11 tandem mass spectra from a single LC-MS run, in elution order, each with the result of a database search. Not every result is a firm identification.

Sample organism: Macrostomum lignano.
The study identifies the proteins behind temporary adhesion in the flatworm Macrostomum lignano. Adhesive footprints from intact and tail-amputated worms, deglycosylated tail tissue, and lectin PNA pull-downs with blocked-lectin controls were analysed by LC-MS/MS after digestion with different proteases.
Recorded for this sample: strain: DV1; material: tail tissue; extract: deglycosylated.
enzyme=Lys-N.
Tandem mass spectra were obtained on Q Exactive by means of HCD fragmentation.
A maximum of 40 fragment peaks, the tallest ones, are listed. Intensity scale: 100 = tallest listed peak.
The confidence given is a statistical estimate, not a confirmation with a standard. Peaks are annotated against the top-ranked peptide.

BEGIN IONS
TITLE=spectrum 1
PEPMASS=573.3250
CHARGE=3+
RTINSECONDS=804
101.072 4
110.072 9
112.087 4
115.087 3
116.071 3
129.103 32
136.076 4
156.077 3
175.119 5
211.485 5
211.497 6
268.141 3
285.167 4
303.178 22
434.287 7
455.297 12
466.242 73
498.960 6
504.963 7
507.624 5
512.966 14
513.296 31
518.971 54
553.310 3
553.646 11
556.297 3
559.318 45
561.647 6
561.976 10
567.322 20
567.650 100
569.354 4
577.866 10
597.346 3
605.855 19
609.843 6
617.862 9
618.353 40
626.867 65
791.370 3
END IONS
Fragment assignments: precursor-NH3+++ at 567.650, y3 at 466.242, b10++ at 626.867, b10-NH3++ at 618.353, precursor-H2O+++ at 567.322, b7++ at 455.297, b10-H2O++ at 617.862, int RQ at 285.167, R-NH3 immonium at 112.087, Q immonium at 101.072, Y immonium at 136.076, b9++ at 569.354, y6-H2O at 791.370
Proposed peptides:
  KIRARQREVDQRY | 0.90
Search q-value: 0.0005
From protein: Spectrin alpha chain (A0A1I8HD84)
Protein's organism: Macrostomum lignano
Precursor neutral mass: 1716.953 Da
Termini: one end was not made by the enzyme

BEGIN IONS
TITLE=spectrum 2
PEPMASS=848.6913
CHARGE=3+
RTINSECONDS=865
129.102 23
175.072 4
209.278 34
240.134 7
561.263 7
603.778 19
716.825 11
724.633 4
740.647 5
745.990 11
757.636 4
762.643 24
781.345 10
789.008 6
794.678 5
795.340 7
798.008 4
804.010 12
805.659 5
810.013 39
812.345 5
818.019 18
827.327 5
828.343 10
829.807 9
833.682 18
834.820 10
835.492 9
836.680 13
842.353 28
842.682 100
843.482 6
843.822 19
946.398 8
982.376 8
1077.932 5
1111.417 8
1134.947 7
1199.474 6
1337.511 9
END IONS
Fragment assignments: precursor-NH3+++ at 842.682, precursor-H2O+++ at 842.353, y18+++ at 762.643, b9++ at 603.778, b11++ at 716.825, b12++ at 781.345, y11 at 1337.511, y8 at 982.376, y9 at 1111.417, b2-H2O at 240.134, y5 at 561.263, y18-NH3++ at 1134.947, y19-NH3++ at 1199.474, y13++ at 827.327, y19+++ at 805.659, y17-NH3++ at 1077.932, int SS at 175.072, y17+++ at 724.633
Proposed peptides:
  KENTC[Carbamidomethyl]TRC[Carbamidomethyl]RPEETC[Carbamidomethyl]C[Carbamidomethyl]PRSSD picked at isotope +1 | 0.90
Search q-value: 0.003
Precursor neutral mass: 2543.052 Da (M+1 peak)

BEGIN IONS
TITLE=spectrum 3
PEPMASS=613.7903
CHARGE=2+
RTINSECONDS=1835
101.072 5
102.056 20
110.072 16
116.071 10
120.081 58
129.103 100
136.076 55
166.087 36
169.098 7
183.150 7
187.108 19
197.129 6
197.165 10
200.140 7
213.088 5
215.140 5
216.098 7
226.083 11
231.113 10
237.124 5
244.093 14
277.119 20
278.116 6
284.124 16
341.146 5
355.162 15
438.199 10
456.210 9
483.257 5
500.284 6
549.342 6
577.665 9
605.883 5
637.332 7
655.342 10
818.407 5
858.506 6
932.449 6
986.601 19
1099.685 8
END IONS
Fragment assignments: F immonium at 120.081, Y immonium at 136.076, y1 at 166.087, y2-H2O at 277.119, E immonium at 102.056, int PAD at 284.124, int APAD at 355.162, b7 at 655.342, int PADAT at 456.210, b7-H2O at 637.332, b2 at 200.140, b9 at 932.449, b8 at 818.407, b5 at 483.257
Proposed peptides:
  KAPADATYNEF | 0.99
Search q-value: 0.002
Precursor neutral mass: 1225.566 Da
Termini: one end was not made by the enzyme

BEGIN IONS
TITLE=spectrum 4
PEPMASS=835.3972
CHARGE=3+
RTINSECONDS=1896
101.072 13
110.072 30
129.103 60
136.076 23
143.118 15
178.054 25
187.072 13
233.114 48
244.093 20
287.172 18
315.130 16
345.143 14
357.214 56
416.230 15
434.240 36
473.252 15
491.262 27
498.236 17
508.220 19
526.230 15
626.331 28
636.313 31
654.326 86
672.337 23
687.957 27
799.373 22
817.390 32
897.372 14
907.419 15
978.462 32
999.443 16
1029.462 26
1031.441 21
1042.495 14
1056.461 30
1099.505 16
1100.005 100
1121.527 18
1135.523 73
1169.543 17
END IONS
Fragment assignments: b21++ at 1100.005, b22++ at 1135.523, b3 at 357.214, y2 at 233.114, b19++ at 978.462, b11 at 1056.461, b12 at 1169.543, int AQD at 315.130, b10 at 999.443, b17++ at 907.419, b20++ at 1042.495, Q immonium at 101.072
Proposed peptides:
  KLDPNSGDGDGITEQ[Deamidated]ERAAQDAVD picked at isotope +2 | 0.85
  anything else | 0.15
From protein: Uncharacterized protein (BOX15_Mlig010269g1, A0A267GGF7)
Protein's organism: Macrostomum lignano
Precursor neutral mass: 2503.170 Da (M+2 peak)

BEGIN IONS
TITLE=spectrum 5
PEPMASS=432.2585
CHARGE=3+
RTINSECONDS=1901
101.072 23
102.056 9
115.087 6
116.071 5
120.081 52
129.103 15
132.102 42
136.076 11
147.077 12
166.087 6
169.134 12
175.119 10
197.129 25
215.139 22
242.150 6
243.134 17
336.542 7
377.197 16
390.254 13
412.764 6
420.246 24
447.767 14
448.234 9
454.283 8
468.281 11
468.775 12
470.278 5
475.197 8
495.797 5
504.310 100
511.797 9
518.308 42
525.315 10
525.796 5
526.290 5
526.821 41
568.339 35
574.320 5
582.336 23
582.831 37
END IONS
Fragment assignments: y1 at 132.102, b9++ at 518.308, y10-NH3++ at 582.831, b7++ at 420.246, Q immonium at 101.072, b10++ at 582.336, y2-NH3 at 243.134, b8++ at 468.775, y9-NH3++ at 525.315, y2-H2O at 242.150
Proposed peptides:
  IDRQGLRPVQL | 0.90
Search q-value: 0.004
Precursor neutral mass: 1293.754 Da
Termini: one end was not made by the enzyme

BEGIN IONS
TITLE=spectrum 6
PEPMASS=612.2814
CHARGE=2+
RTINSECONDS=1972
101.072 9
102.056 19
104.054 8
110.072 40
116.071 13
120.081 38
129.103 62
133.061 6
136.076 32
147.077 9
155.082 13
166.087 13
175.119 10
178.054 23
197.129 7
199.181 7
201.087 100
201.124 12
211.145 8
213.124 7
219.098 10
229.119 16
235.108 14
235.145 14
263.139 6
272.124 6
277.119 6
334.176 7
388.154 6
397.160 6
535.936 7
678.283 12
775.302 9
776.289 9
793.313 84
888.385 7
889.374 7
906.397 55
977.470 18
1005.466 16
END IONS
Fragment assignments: y2-H2O at 201.087, b6 at 793.313, b7 at 906.397, Y immonium at 136.076, E immonium at 102.056, a8 at 977.470, b8 at 1005.466, int DL at 229.119, int DL-CO at 201.124, b5 at 678.283, y2 at 219.098, b6-NH3 at 776.289, a1 at 101.072, b6-H2O at 775.302, b7-NH3 at 889.374, b7-H2O at 888.385, b6++ at 397.160, b6-H2O++ at 388.154
Proposed peptides:
  QRDYDDLVEA | 0.90
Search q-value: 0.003
Precursor neutral mass: 1222.548 Da
Termini: one end was not made by the enzyme

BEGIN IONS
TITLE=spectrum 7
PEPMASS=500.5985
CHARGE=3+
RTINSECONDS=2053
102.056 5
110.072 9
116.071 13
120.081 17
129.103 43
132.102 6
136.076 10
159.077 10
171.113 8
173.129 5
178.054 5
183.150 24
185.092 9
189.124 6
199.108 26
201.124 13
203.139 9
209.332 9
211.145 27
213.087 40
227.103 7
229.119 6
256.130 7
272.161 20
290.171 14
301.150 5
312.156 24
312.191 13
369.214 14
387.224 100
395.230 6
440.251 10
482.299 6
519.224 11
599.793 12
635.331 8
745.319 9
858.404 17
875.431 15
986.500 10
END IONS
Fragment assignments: b8 at 858.404, b11++ at 599.793, b5 at 519.224, b9 at 986.500, b7 at 745.319, y2 at 203.139, E immonium at 102.056, b3 at 301.150
Proposed peptides:
  KGDMSPELKPDVLA | 0.90
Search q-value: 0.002
Precursor neutral mass: 1498.774 Da
Termini: one end was not made by the enzyme

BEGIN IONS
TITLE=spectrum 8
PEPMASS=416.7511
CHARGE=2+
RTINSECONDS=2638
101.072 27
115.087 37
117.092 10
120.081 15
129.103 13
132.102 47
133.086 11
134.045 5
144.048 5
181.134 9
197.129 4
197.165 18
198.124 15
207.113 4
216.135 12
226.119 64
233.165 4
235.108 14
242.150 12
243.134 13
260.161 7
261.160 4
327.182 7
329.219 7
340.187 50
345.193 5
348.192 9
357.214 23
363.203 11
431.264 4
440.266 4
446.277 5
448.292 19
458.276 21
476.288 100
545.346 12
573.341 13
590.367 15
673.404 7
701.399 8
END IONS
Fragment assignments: b4 at 476.288, int PQ at 226.119, y3-NH3 at 340.187, y1 at 132.102, Q immonium at 101.072, y3 at 357.214, b4-H2O at 458.276, a4 at 448.292, b2-H2O at 198.124, F immonium at 120.081, int SF at 235.108, b5 at 573.341, y2-NH3 at 243.134, y2-H2O at 242.150, b2 at 216.135, a5 at 545.346, b3 at 363.203, int SFL at 348.192, b6 at 701.399, a6 at 673.404, y2 at 260.161, b3-H2O at 345.193, int FL at 261.160, int SF-CO at 207.113, int FL-CO at 233.165
Proposed peptides:
  KSFLPQL | 0.99
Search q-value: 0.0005
Precursor neutral mass: 831.488 Da
Termini: one end was not made by the enzyme

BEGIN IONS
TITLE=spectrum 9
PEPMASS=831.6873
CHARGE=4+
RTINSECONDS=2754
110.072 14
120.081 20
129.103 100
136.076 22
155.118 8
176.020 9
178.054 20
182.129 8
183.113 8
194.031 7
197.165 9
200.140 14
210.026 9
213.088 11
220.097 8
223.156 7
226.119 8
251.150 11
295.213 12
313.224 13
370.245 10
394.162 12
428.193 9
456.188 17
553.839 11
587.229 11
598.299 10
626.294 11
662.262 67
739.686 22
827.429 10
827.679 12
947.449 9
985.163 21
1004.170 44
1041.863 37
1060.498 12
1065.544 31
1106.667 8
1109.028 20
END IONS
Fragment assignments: y27+++ at 1004.170, y28+++ at 1041.863, y29+++ at 1065.544, Y immonium at 136.076, y19+++ at 739.686, y26+++ at 985.163, y19++ at 1109.028, b2 at 200.140, b3 at 313.224, y18++ at 1060.498, b3-H2O at 295.213, b11++ at 553.839, b4 at 370.245, y16++ at 947.449, int PGA at 226.119, b11 at 1106.667, b2-NH3 at 183.113, b2-H2O at 182.129
Proposed peptides:
  KAIGPGAERLLPPEMGGQNRPMEELLAERY picked at isotope +1 | 0.60
  anything else | 0.40
Precursor neutral mass: 3322.720 Da (M+1 peak)

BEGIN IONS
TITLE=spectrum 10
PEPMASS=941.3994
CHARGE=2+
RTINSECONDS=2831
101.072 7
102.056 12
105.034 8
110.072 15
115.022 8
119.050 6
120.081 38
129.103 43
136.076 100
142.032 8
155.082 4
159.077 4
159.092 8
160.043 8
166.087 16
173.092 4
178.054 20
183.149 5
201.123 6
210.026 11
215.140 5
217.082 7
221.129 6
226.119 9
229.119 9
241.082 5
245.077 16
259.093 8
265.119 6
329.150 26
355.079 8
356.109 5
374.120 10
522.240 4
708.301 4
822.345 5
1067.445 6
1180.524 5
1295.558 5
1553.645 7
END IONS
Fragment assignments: Y immonium at 136.076, F immonium at 120.081, y2 at 329.150, int DE at 245.077, y1 at 166.087, E immonium at 102.056, int DEE at 374.120, int LD at 229.119, int EE at 259.093, b14 at 1553.645, int DE-CO at 217.082, int SL at 201.123, b10 at 1067.445, b11 at 1180.524, b12 at 1295.558, int DEE-H2O at 356.109, int EE-H2O at 241.082, b7 at 822.345, b6 at 708.301, int TG at 159.077, b4 at 522.240
Proposed peptides:
  KMFDDANTGSLDEEYF | 0.99
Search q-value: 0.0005
Precursor neutral mass: 1880.784 Da
Termini: one end was not made by the enzyme

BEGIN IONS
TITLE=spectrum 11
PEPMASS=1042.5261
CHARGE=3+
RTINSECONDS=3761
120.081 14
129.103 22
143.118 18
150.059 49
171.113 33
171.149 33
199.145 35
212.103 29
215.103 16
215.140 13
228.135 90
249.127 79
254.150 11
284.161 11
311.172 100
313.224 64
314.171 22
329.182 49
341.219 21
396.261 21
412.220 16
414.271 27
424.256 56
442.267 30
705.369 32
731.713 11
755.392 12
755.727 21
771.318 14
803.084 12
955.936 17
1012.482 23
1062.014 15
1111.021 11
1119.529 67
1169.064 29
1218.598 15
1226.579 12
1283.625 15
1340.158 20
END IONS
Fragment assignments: int PNV at 311.172, b3 at 228.135, y2 at 249.127, a4 at 313.224, b5-H2O at 424.256, y1 at 150.059, int GGLT at 329.182, b2 at 171.113, b5 at 442.267, a5 at 414.271, int VDV at 314.171, b4 at 341.219, b25++ at 1340.158, a2 at 143.118, int TPNV at 412.220, F immonium at 120.081
Proposed peptides:
  IGGLTPNVTEDDLKGHFGQWGELVDVVVM | 0.90
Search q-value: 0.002
Precursor neutral mass: 3124.556 Da
Termini: one end was not made by the enzyme